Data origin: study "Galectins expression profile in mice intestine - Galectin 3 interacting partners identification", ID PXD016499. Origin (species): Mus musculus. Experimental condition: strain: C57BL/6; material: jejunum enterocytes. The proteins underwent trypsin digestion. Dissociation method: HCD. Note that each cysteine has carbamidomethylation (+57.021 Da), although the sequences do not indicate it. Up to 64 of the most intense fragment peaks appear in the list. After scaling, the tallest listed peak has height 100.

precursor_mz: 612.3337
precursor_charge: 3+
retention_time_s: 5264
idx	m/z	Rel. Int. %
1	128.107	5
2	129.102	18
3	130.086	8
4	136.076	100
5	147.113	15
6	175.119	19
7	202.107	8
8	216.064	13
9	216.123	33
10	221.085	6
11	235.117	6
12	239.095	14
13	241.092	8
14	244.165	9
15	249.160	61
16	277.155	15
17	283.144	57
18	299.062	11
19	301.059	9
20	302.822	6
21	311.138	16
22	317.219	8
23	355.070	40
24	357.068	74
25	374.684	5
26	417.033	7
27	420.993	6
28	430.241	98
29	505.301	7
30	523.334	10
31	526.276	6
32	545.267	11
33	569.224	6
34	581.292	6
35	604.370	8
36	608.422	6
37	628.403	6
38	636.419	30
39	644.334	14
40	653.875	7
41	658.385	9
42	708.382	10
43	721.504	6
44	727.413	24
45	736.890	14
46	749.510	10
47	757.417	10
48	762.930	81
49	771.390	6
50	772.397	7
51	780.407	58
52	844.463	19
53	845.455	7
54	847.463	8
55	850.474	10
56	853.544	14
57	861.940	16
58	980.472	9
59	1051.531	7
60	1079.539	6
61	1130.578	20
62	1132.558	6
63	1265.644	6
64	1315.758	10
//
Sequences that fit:
  FYAFGRVFSGVVSTGLK: 0.99
Calculated monoisotopic mass: 1833.9778 Da | Bonds covered: 9 of 16 | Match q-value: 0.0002 | Protein: Elongation factor 2 (Eef2, P58252) | Location: 410-426
Labelled peaks:
| m/z | ion |
|---|---|
| 147.113 | y_1 |
| 317.219 | y_3 |
| 505.301 | y_5 |
| 604.370 | y_6 |
| 653.875 | y_13^2 |
| 727.413 | y_14^2 |
| 762.930 | y_15^2 |
| 844.463 | y_16^2 |
| 311.138 | b_2 |
| 1132.558 | b_10 |
| 129.102 | y_1-18 |
| 130.086 | y_1-17 |
| 283.144 | a_2 |
| 136.076 | immonium Y |